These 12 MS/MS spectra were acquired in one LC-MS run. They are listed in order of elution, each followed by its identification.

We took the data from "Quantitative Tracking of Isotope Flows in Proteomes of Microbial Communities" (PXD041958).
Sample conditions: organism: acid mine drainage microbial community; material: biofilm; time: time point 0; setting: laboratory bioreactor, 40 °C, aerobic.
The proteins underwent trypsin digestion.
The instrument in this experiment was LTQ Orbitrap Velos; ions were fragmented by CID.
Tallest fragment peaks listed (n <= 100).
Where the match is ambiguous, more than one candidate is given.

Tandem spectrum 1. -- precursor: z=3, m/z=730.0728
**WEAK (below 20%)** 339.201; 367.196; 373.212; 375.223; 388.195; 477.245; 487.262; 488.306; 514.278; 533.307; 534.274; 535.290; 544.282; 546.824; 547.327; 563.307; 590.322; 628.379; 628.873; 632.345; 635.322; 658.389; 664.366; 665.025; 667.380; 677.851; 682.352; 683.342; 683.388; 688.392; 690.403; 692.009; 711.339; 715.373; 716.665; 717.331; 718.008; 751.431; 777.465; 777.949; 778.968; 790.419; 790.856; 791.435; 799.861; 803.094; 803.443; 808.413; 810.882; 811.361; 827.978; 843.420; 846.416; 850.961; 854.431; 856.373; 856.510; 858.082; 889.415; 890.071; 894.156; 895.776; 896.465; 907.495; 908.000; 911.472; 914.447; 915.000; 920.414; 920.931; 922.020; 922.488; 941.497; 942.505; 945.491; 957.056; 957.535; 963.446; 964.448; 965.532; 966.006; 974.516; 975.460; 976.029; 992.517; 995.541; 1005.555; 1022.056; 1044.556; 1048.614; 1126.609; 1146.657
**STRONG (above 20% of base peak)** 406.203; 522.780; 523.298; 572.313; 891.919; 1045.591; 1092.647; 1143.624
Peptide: VVFMGTPQIAVPFLEALVEK
P(correct): 99%
Also possible: nothing close
Modified residues: none
Precursor error: -2.2 ppm
Explained intensity: 34%
Measured neutral mass: 2187.197 Da
Stretches of unproven order: P7-A10, P12-L14, E15-A16, V18-K20
Assignments:
m/z 339.201: int(PQI)
m/z 375.223: y3
m/z 477.245: b4
m/z 488.306: y4
m/z 523.298: y9 2+
m/z 534.274: b5
m/z 635.322: b6
m/z 688.392: y6
m/z 777.465: y14 2+
m/z 827.978: y15 2+
m/z 843.420: b8-NH3
m/z 922.020: y17 2+
m/z 995.541: y18 2+
m/z 1044.556: b10
m/z 1045.591: y9
m/z 1126.609: b11-NH3
m/z 1143.624: b11

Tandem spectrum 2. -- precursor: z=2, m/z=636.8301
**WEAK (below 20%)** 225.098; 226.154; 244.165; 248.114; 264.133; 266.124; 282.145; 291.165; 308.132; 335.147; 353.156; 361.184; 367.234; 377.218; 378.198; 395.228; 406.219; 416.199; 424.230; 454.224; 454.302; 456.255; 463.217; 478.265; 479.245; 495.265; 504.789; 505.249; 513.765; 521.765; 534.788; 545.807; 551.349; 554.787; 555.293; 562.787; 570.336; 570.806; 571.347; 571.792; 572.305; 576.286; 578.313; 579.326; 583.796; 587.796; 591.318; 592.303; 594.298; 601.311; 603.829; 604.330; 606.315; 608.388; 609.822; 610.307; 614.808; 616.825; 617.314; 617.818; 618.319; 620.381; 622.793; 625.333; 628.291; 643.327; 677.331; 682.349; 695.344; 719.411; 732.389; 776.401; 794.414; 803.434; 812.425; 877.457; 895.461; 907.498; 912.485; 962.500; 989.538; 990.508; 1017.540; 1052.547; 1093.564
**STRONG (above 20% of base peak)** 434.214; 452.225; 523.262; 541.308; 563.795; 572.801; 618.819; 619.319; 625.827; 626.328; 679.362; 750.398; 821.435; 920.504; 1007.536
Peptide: AGHSVAATVTSSGK
P(correct): 99%
Also possible: nothing close
Modified residues: none
Precursor error: -1.0 ppm
Explained intensity: 61%
Measured neutral mass: 1271.646 Da
Stretches of unproven order: S12-K14
Assignments:
m/z 225.098: int(HS)
m/z 248.114: b3-H2O
m/z 266.124: b3
m/z 291.165: y3
m/z 335.147: b4-H2O
m/z 353.156: b4
m/z 378.198: y4
m/z 424.230: a5
m/z 434.214: b5-H2O
m/z 452.225: b5
m/z 479.245: y5
m/z 495.265: y11-H2O 2+
m/z 505.249: b6-H2O
m/z 523.262: b6
m/z 563.795: y12-H2O 2+
m/z 572.801: y12 2+
m/z 576.286: b7-H2O
m/z 578.313: y6
m/z 592.303: y13-H2O 2+
m/z 594.298: b7
m/z 601.311: y13 2+
m/z 677.331: b8-H2O
m/z 679.362: y7
m/z 695.344: b8
m/z 732.389: y8-H2O
m/z 750.398: y8
m/z 776.401: b9-H2O
m/z 794.414: b9
m/z 821.435: y9
m/z 877.457: b10-H2O
m/z 895.461: b10
m/z 920.504: y10
m/z 990.508: y11-NH3
m/z 1007.536: y11

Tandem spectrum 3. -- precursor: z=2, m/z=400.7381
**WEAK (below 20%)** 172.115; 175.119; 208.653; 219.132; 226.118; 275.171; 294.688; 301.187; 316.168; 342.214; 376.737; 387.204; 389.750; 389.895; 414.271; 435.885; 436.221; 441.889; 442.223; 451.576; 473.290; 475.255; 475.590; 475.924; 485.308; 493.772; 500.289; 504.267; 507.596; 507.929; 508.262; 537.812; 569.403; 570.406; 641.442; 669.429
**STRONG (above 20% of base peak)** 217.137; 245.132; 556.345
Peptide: MIAALGPK
P(correct): 99%
Also possible: nothing close
Modified residues: none
Precursor error: -1.2 ppm
Explained intensity: 74%
Measured neutral mass: 799.462 Da
Stretches of unproven order: G6-K8
Assignments:
m/z 217.137: a2
m/z 245.132: b2
m/z 301.187: y3
m/z 316.168: b3
m/z 387.204: b4
m/z 414.271: y4
m/z 485.308: y5
m/z 500.289: b5
m/z 556.345: y6
m/z 669.429: y7

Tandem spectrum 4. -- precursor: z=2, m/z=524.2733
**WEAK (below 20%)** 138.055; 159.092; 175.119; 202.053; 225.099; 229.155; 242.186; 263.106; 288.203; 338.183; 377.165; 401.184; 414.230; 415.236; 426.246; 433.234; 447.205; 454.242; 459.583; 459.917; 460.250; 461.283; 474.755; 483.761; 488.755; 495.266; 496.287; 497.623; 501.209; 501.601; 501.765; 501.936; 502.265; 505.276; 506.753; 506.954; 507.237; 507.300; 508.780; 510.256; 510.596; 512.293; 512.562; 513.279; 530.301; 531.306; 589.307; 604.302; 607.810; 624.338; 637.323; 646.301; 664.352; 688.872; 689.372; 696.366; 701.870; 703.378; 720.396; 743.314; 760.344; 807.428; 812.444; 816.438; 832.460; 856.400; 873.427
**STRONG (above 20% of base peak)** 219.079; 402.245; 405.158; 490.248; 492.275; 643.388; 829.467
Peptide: AM(+15.99)WIQNIR
P(correct): 99%
Also possible: nothing close
Modified residues: oxidation on M2
Precursor error: -1.0 ppm
Explained intensity: 66%
Measured neutral mass: 1046.532 Da
Stretches of unproven order: none
Assignments:
m/z 159.092: Imm-W
m/z 175.119: y1
m/z 219.079: b2
m/z 288.203: y2
m/z 377.165: a3
m/z 402.245: y3
m/z 405.158: b3
m/z 415.236: y6 2+
m/z 447.205: int(M(+15.99)WI)
m/z 454.242: b4-CH4SO
m/z 488.755: y7 2+
m/z 492.275: parent-CH4SO 2+
m/z 512.293: y4-H2O
m/z 513.279: y4-NH3
m/z 530.301: y4
m/z 643.388: y5
m/z 646.301: b5
m/z 743.314: b6-NH3
m/z 760.344: b6
m/z 812.444: y6-NH3
m/z 829.467: y6
m/z 856.400: b7-NH3
m/z 873.427: b7

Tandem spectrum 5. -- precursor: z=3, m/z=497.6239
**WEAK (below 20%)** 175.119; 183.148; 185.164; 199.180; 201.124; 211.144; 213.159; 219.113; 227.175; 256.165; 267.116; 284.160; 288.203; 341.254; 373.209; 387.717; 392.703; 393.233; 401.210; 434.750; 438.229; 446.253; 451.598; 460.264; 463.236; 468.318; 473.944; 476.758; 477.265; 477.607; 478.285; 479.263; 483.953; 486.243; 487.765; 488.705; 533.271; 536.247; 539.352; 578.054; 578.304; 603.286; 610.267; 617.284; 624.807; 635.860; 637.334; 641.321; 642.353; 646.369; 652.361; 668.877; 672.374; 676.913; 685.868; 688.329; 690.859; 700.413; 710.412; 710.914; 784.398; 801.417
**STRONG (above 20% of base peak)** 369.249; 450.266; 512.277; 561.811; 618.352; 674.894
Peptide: AALIVAPLSEHLEK
P(correct): 90%
Also possible: nothing close
Modified residues: none
Precursor error: -0.4 ppm
Explained intensity: 80%
Measured neutral mass: 1489.850 Da
Stretches of unproven order: P7-K14
Assignments:
m/z 183.148: int(PL-CO)
m/z 185.164: int(IV-CO)
m/z 199.180: int(LI-CO)
m/z 201.124: int(LS)
m/z 211.144: int(PL)
m/z 213.159: int(IV)
m/z 227.175: int(LI)
m/z 256.165: b3
m/z 341.254: a4
m/z 369.249: b4
m/z 450.266: y12 3+
m/z 468.318: b5
m/z 473.944: y13 3+
m/z 476.758: y8 2+
m/z 512.277: y9 2+
m/z 539.352: b6
m/z 561.811: y10 2+
m/z 618.352: y11 2+
m/z 637.334: y5-H2O
m/z 674.894: y12 2+
m/z 710.412: y13 2+
m/z 710.914: y13 2+ isotope

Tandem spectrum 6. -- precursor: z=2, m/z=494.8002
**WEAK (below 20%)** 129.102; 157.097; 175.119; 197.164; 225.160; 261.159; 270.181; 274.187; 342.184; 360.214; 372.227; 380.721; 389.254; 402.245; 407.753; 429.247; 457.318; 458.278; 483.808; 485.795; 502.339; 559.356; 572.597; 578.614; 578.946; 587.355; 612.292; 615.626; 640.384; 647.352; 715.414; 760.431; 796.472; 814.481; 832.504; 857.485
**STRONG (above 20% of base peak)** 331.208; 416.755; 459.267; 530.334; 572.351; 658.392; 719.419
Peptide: GVLFLGAGVR
P(correct): 99%
Also possible: nothing close
Modified residues: none
Precursor error: -0.7 ppm
Explained intensity: 90%
Measured neutral mass: 987.586 Da
Stretches of unproven order: G1-V2
Assignments:
m/z 129.102: a2
m/z 157.097: b2
m/z 175.119: y1
m/z 261.159: int(LF)
m/z 270.181: b3
m/z 274.187: y2
m/z 331.208: y3
m/z 360.214: y7 2+
m/z 402.245: y4
m/z 416.755: y8 2+
m/z 459.267: y5
m/z 485.795: parent-H2O 2+
m/z 502.339: a5
m/z 530.334: b5
m/z 559.356: a6
m/z 572.351: y6
m/z 587.355: b6
m/z 640.384: b7-H2O
m/z 658.392: b7
m/z 715.414: b8
m/z 719.419: y7
m/z 796.472: b9-H2O
m/z 814.481: b9
m/z 832.504: y8

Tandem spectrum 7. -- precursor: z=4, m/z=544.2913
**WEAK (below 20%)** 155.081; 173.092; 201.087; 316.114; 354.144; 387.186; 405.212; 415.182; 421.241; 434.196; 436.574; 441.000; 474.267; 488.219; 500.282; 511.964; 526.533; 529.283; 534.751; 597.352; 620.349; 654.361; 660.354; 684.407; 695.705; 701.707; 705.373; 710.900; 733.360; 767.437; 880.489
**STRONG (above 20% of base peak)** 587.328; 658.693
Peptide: AEDVPEIISEHLVGGKPVER
P(correct): 90%
Also possible: nothing close
Modified residues: none
Precursor error: -0.8 ppm
Explained intensity: 90%
Measured neutral mass: 2173.136 Da
Stretches of unproven order: P5-E6, S9-K16, P17-R20
Assignments:
m/z 173.092: a2
m/z 201.087: b2
m/z 316.114: b3
m/z 387.186: a4
m/z 415.182: b4
m/z 436.574: y12 3+
m/z 474.267: y13 3+
m/z 500.282: y4
m/z 511.964: y14 3+
m/z 526.533: y19 4+
m/z 587.328: y16 3+
m/z 620.349: y17 3+
m/z 654.361: y12 2+
m/z 658.693: y18 3+
m/z 701.707: y19 3+
m/z 710.900: y13 2+
m/z 767.437: y14 2+
m/z 880.489: y16 2+

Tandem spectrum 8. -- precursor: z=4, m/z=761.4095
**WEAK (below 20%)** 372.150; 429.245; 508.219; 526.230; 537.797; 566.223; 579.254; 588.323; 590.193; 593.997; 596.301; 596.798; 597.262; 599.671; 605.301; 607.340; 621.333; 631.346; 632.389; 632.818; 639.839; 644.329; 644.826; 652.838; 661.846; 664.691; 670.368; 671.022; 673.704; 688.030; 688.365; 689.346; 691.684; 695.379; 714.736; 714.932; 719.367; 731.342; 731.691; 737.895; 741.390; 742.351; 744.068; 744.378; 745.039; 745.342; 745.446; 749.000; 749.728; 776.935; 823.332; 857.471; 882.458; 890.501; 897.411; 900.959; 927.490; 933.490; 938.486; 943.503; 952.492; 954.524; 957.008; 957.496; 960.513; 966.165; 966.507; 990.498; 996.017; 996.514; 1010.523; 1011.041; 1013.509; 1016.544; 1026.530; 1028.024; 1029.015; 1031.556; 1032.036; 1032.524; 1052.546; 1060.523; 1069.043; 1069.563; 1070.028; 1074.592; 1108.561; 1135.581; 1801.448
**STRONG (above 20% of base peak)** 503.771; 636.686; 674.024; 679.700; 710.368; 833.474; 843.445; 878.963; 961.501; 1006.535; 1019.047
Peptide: ITAVNKELESKPELINQEPYNSWLVK
P(correct): 90%
Also possible: nothing close
Modified residues: none
Precursor error: +0.5 ppm
Explained intensity: 44%
Measured neutral mass: 3041.609 Da
Stretches of unproven order: I1-T2, A3-K11, P12-L14, P19-V25
Assignments:
m/z 372.150: int(NQE)
m/z 503.771: y8 2+
m/z 593.997: b16 3+
m/z 607.340: b11 2+
m/z 636.686: b17 3+
m/z 679.700: b18 3+
m/z 689.346: y11 2+
m/z 776.935: b14 2+
m/z 833.474: b15 2+
m/z 890.501: b16 2+
m/z 943.503: y24 3+
m/z 954.524: b17 2+
m/z 966.165: b25 3+
m/z 966.507: b25 3+ isotope
m/z 1006.535: y8
m/z 1010.523: b18-NH3 2+
m/z 1019.047: b18 2+
m/z 1135.581: y9

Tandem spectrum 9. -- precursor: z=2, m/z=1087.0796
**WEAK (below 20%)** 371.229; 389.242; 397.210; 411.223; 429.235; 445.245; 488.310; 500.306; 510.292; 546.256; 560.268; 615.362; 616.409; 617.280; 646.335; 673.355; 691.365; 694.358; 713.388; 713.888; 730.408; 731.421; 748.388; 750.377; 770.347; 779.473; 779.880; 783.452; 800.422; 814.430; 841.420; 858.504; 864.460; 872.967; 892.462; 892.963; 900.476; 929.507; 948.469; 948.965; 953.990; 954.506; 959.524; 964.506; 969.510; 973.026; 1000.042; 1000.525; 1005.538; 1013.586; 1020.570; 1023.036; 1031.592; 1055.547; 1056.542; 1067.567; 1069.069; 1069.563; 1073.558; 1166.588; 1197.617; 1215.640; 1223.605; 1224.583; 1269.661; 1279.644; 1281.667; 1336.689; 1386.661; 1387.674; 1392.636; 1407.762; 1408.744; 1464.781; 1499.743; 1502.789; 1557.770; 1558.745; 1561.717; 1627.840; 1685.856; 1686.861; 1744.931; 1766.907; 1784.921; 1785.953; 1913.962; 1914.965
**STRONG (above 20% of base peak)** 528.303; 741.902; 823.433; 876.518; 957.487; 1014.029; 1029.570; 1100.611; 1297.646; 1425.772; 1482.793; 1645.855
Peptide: DLSLVYGPLDSHPYKVELK
P(correct): 99%
Also possible: nothing close
Modified residues: none
Precursor error: -0.9 ppm
Explained intensity: 76%
Measured neutral mass: 2172.145 Da
Stretches of unproven order: P8-L9
Assignments:
m/z 371.229: y3-H2O
m/z 389.242: y3
m/z 411.223: b4-H2O
m/z 429.235: b4
m/z 488.310: y4
m/z 500.306: a5
m/z 510.292: b5-H2O
m/z 528.303: b5
m/z 616.409: y5
m/z 673.355: b6-H2O
m/z 691.365: b6
m/z 713.388: y12 2+
m/z 713.888: y12 2+ isotope
m/z 741.902: y13 2+
m/z 748.388: b7
m/z 779.473: y6
m/z 814.430: y14-H2O 2+
m/z 823.433: y14 2+
m/z 858.504: y7-H2O
m/z 864.460: y15-NH3 2+
m/z 872.967: y15 2+
m/z 876.518: y7
m/z 892.963: b16 2+
m/z 929.507: y16 2+
m/z 948.469: b17-H2O 2+
m/z 948.965: b17-NH3 2+
m/z 957.487: b17 2+
m/z 964.506: y17-NH3 2+
m/z 973.026: y17 2+
m/z 1013.586: y8
m/z 1014.029: b18 2+
m/z 1020.570: y18-H2O 2+
m/z 1029.570: y18 2+
m/z 1055.547: b10-H2O
m/z 1056.542: b10-H2O isotope
m/z 1073.558: b10
m/z 1100.611: y9
m/z 1197.617: y10-H2O
m/z 1215.640: y10
m/z 1279.644: b12-H2O
m/z 1297.646: b12
m/z 1407.762: y12-H2O
m/z 1408.744: y12-NH3
m/z 1425.772: y12
m/z 1464.781: y13-H2O
m/z 1482.793: y13
m/z 1557.770: b14
m/z 1627.840: y14-H2O
m/z 1645.855: y14
m/z 1685.856: b15
m/z 1686.861: b15 isotope
m/z 1744.931: y15
m/z 1766.907: b16-H2O
m/z 1784.921: b16
m/z 1913.962: b17
m/z 1914.965: b17 isotope

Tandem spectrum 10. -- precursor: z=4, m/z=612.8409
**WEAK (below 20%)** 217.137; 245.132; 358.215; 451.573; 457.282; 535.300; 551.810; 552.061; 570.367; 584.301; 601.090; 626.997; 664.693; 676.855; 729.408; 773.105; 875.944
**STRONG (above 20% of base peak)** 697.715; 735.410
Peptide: MIIVLKPEATPADLDHLTETLK
P(correct): 90%
Also possible: nothing close
Modified residues: none
Precursor error: -0.0 ppm
Explained intensity: 98%
Measured neutral mass: 2447.334 Da
Stretches of unproven order: P7-T10, P11-D13, L14-K22
Assignments:
m/z 217.137: a2
m/z 245.132: b2
m/z 358.215: b3
m/z 451.573: y12 3+
m/z 457.282: b4
m/z 535.300: y9 2+
m/z 551.810: y20 4+
m/z 552.061: y20 4+ isotope
m/z 570.367: b5
m/z 584.301: y16 3+
m/z 626.997: y17 3+
m/z 664.693: y18 3+
m/z 676.855: y12 2+
m/z 697.715: y19 3+
m/z 735.410: y20 3+
m/z 773.105: y21 3+
m/z 875.944: y16 2+

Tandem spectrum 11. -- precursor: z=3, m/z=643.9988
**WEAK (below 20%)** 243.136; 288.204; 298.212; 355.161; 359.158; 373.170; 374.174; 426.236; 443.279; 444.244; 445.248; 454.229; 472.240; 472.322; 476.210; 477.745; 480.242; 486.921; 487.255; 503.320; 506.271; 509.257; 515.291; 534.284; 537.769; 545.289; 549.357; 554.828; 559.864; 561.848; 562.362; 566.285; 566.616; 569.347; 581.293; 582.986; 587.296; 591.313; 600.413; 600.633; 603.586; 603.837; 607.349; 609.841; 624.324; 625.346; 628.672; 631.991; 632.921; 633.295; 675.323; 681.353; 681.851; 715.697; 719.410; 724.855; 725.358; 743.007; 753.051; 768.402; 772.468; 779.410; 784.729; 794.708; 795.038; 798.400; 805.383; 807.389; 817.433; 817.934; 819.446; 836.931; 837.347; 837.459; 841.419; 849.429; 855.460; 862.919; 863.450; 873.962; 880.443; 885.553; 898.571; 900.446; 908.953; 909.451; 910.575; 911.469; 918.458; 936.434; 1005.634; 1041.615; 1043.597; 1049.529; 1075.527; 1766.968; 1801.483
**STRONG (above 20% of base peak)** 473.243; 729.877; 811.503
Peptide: LGSDVPFFLGEAHAVASGR
P(correct): 99%
Also possible: nothing close
Modified residues: none
Precursor error: +0.1 ppm
Explained intensity: 39%
Measured neutral mass: 1928.975 Da
Stretches of unproven order: G10-E11, A12-R19
Assignments:
m/z 355.161: b4-H2O
m/z 359.158: int(GSDV)
m/z 373.170: b4
m/z 444.244: a5
m/z 454.229: b5-H2O
m/z 472.240: b5
m/z 477.745: y10 2+
m/z 534.284: y11 2+
m/z 587.296: y17 3+
m/z 681.353: y13 2+
m/z 681.851: y13 2+ isotope
m/z 729.877: y14 2+
m/z 768.402: y8
m/z 779.410: y15 2+
m/z 836.931: y16 2+
m/z 880.443: y17 2+
m/z 900.446: y18-NH3 2+
m/z 908.953: y18 2+
m/z 909.451: y18 2+ isotope

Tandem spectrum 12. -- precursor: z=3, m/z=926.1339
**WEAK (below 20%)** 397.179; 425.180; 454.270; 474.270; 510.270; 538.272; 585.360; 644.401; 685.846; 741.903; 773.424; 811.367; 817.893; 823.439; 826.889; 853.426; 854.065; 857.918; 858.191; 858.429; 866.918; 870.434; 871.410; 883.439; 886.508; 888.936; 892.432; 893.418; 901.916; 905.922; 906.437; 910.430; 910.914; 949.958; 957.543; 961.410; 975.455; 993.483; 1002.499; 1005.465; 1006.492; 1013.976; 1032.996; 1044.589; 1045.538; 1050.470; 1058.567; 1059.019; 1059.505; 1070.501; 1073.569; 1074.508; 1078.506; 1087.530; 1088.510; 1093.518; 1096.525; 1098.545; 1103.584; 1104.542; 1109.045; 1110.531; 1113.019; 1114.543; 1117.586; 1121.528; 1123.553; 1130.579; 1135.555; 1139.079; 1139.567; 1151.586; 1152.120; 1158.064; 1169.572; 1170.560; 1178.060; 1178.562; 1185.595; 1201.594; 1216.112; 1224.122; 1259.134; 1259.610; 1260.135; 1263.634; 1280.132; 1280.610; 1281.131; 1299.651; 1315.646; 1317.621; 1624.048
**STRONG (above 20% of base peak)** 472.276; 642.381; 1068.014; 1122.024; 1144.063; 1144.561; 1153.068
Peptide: EKADTDLATNMAMVGAISAIMGIPDLK
P(correct): 90%
Also possible: nothing close
Modified residues: none
Precursor error: -2.1 ppm
Explained intensity: 63%
Measured neutral mass: 2775.380 Da
Stretches of unproven order: E1-K2, A3-N10, M11-I17, D25-L26
Assignments:
m/z 454.270: y4-H2O
m/z 472.276: y4
m/z 585.360: y5
m/z 642.381: y6
m/z 773.424: y7
m/z 857.918: b17-H2O 2+
m/z 866.918: b17 2+
m/z 886.508: y8
m/z 901.916: b18-NH3 2+
m/z 910.430: b18 2+
m/z 957.543: y9
m/z 993.483: b20-H2O 2+
m/z 1002.499: b20 2+
m/z 1044.589: y10
m/z 1059.019: b21-H2O 2+
m/z 1059.505: b10
m/z 1068.014: b21 2+
m/z 1087.530: b22-H2O 2+
m/z 1096.525: b22 2+
m/z 1144.063: b23-H2O 2+
m/z 1144.561: b23-NH3 2+
m/z 1153.068: b23 2+
m/z 1201.594: b24 2+
m/z 1216.112: y24-NH3 2+
m/z 1260.135: y25 2+
m/z 1315.646: b26 2+